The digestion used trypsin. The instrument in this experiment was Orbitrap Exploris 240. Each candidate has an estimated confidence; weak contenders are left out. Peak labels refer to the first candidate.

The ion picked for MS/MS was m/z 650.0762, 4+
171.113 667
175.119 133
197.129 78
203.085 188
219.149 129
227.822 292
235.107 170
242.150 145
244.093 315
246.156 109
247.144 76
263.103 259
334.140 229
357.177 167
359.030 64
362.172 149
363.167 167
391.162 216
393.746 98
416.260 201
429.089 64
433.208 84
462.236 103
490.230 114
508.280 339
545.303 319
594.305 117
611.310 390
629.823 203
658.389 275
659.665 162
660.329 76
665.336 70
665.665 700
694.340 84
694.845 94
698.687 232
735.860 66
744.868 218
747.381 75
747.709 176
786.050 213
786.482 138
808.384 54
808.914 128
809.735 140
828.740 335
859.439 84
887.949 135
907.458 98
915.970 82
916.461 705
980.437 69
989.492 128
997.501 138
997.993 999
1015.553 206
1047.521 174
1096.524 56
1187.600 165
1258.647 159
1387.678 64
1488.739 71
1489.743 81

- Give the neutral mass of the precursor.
  2596.276 Da, where the mass equals 4 times (m/z − 1.00728).

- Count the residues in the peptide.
  It has 26 residues.

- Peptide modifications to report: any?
  Yes, this peptide carries deamidation on N16.

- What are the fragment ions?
  m/z 175.119: y1+ +R
m/z 246.156: y2+ +A
m/z 416.260: y4+ +AV
m/z 545.303: y5+ +E
m/z 658.389: y6+ +L
m/z 786.482: y7+ +K
m/z 393.746: y7++
m/z 1015.553: y10+ +GGD
m/z 508.280: y10++
m/z 1187.600: y12+ +GN(deam)
m/z 594.305: y12++
m/z 1258.647: y13+ +A
m/z 629.823: y13++
m/z 1387.678: y14+ +E
m/z 694.340: y14++
m/z 1488.739: y15+ +T
m/z 744.868: y15++
m/z 808.914: y16++ +K
m/z 859.439: y17++ +T
m/z 887.949: y18++ +G
m/z 916.461: y19++ +G
m/z 611.310: y19+++
m/z 997.993: y20++ +Y
m/z 665.665: y20+++
m/z 1047.521: y21++ +V
m/z 698.687: y21+++
m/z 747.709: y22+++ +F
m/z 786.050: y23+++ +D
m/z 809.735: y24+++ +A
m/z 828.740: y25+++ +G
m/z 171.113: b2+ +LG
m/z 242.150: b3+ +A
m/z 357.177: b4+ +D
m/z 735.860: y15-H2O++
m/z 907.458: y19-H2O++
m/z 219.149: int(FV-CO)
m/z 235.107: int(DF-CO)
m/z 244.093: int(GAD)
m/z 247.144: int(FV)
m/z 263.103: int(DF)
m/z 334.140: int(ADF)
m/z 362.172: int(DFV)
m/z 391.162: int(GADF)
m/z 433.208: int(ADFV)
m/z 694.845: y14++ isotope
m/z 1489.743: y15+ isotope

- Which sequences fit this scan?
  LGADFVYGGTKTEAGN(deam)GGDKLEAVAR (0.98)

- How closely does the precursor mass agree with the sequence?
  Since the calculated m/z is 650.0765, the error works out to -0.5 ppm.

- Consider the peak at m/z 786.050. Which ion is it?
  That's y23+++ at m/z 786.050, in other words the last 23 residues (DFVYGGTKTEAGNGGDKLEAVAR), charge 3+.

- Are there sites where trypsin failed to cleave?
  Number missed: 2, directly after K11 and K20.

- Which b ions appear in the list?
  b2, b3 and b4.